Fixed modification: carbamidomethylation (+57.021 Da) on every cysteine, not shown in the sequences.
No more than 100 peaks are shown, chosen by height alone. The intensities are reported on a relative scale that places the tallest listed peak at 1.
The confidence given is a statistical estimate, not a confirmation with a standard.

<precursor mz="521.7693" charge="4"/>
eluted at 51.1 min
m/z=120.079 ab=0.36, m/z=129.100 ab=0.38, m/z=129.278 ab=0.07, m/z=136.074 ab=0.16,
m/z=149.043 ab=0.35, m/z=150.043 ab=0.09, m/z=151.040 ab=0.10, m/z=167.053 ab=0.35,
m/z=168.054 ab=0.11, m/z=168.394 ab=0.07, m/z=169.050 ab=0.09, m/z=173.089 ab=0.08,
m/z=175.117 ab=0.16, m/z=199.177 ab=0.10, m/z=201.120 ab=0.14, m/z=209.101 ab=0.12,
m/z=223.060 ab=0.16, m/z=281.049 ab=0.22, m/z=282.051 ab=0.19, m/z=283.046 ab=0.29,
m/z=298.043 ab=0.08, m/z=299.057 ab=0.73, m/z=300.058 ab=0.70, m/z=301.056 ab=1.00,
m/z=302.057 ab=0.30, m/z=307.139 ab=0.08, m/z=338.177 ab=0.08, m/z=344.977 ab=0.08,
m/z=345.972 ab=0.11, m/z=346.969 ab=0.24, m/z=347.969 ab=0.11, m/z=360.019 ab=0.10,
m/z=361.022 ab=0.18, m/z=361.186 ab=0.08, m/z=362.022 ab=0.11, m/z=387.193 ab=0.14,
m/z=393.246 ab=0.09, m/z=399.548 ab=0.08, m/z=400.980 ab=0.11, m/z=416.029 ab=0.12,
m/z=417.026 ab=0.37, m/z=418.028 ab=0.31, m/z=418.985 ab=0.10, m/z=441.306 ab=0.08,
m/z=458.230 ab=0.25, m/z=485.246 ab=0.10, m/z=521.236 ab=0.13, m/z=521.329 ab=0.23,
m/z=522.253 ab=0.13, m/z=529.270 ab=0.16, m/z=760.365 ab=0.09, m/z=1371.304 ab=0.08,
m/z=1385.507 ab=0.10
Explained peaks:
120.079 → imm. F
458.230 → y4
175.117 → y1
136.074 → imm. Y
529.270 → y5
387.193 → y3
209.101 → b2
485.246 → b4
760.365 → b6
Assignment: HAYIFQPVKDENLAAPDR
Estimated confidence: 90%
Mods: none
Molecular formula: C94H142N26O28
Precursor error: -0.3 ppm
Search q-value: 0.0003
Precursor neutral mass: 2083.048 Da
Stretches of unproven order: H1-A2, Y3-I4, F5-Q6, P7-L13, P16-D17

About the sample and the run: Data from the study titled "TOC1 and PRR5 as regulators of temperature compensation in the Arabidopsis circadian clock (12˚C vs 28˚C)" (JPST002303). Species sampled: Arabidopsis thaliana. Cleavage enzyme: trypsin. Recorded with HCD fragmentation (instrument: Orbitrap Exploris 480).